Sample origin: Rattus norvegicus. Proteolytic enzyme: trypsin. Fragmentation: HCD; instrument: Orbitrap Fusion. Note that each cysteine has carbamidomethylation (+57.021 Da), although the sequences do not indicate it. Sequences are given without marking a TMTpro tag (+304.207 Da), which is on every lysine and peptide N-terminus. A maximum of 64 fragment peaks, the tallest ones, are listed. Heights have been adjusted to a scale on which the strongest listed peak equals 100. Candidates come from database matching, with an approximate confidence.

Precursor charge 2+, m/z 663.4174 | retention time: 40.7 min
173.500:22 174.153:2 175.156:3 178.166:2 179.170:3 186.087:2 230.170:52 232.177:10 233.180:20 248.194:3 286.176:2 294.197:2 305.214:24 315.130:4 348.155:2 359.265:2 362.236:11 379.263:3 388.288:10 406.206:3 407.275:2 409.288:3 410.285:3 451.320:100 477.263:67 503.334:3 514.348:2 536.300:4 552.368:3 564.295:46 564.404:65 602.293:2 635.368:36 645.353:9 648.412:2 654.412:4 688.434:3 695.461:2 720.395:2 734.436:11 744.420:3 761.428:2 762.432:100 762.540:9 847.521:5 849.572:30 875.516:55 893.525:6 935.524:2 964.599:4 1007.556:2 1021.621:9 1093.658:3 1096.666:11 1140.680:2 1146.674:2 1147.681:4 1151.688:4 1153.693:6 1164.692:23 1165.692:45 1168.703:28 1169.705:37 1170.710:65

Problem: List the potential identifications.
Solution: GDSVVLK
Match confidence: good, 90%

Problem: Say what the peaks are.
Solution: 286.176 = int(SVV), 305.214 = intact tag, 362.236 = b1, 451.320 = y1, 477.263 = b2, 536.300 = a3, 564.295 = b3, 564.404 = y2, 645.353 = b4-H2O, 654.412 = prec-H2O²⁺, 734.436 = a5, 744.420 = b5-H2O, 762.432 = b5, 762.540 = y4, 847.521 = a6, 849.572 = y5, 875.516 = b6, 964.599 = y6

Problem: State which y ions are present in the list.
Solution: y1, y2, y4, y5 and y6.

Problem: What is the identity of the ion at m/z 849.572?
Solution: The ion y5 gives the peak at m/z 849.572; it corresponds to the last 5 residues (SVVLK), charge 1+.

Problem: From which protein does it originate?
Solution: Immunoglobulin superfamily member 8 (Igsf8, A0A8I6ANQ3), residues 155 to 161 (shared; other genes: 1).

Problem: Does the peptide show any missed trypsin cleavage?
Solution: None present.